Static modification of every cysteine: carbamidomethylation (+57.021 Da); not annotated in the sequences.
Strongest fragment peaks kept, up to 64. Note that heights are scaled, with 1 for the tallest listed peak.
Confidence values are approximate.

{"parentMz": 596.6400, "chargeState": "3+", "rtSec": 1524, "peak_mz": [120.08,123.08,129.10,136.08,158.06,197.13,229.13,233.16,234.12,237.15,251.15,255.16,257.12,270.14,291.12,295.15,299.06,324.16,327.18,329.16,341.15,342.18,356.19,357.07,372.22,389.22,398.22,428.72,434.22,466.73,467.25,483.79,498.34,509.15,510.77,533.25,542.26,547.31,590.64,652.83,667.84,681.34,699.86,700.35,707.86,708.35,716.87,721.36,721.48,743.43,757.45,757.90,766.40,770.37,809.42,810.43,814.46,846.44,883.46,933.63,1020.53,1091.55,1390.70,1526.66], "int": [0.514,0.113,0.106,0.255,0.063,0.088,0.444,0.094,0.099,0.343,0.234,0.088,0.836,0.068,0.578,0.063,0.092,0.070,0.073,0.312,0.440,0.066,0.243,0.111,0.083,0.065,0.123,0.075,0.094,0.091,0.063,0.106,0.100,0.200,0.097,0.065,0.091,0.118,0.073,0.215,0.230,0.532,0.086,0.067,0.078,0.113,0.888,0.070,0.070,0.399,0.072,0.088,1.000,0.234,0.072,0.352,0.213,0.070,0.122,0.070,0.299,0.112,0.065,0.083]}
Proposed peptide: (carb)-GGVVAGNVAHILDSNHGK
Certainty: 99%
Mods: carbamylation on the N-terminus | Molecular formula: C75H122N26O25 | Mass error: -5.2 ppm | Backbone bonds with an ion: 11 of 17 | Protein match: Superkiller complex protein 3 (SKIC3, Q6PGP7) | Position in protein: 1213-1230 | Taxon: Homo sapiens | Residues the ladder does not order: G1-G2, N7-V8, S14-K18
Identified fragments:
m/z 129.10: y_1-H2O
m/z 158.06: b_2
m/z 229.13: a_3
m/z 251.15: HI internal
m/z 257.12: b_3
m/z 329.16: y_6++
m/z 342.18: VAGN internal
m/z 356.19: b_4
m/z 510.77: y_9++
m/z 542.26: y_5
m/z 590.64: parent-H2O+++
m/z 652.83: y_12++
m/z 681.34: y_13++
m/z 707.86: y_14-H2O++
m/z 708.35: y_14-NH3++
m/z 716.87: y_14++
m/z 757.90: y_15-NH3++
m/z 766.40: y_15++
m/z 770.37: y_7
m/z 883.46: y_8
m/z 1020.53: y_9
m/z 1091.55: y_10

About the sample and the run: Organism(s): Homo sapiens. Sample conditions: run type: fraction series; strain: HEK293; material: cells; fraction: 14. The digest was prepared with trypsin. Peptides were fragmented with HCD.